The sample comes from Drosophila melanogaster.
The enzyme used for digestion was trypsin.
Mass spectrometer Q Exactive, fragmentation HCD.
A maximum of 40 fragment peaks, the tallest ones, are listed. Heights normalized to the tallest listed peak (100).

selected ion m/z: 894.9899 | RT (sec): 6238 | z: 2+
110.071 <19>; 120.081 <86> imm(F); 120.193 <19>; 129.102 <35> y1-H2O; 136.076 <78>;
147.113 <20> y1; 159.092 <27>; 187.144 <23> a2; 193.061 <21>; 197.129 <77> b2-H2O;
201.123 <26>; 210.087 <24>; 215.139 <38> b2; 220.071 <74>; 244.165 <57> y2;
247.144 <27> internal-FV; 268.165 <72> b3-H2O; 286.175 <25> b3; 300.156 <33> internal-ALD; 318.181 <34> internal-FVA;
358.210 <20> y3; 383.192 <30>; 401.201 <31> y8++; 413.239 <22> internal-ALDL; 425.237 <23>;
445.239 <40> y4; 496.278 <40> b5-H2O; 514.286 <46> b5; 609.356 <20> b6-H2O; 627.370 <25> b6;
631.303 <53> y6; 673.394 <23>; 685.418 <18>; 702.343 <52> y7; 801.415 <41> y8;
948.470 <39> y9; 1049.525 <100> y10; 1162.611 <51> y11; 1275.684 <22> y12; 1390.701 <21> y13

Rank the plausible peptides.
{"LTALDLITFVAGESNPK": 0.99}

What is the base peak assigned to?
The peak at m/z 1049.525 comes from y10, that is, the last 10 residues (TFVAGESNPK), charge 1+.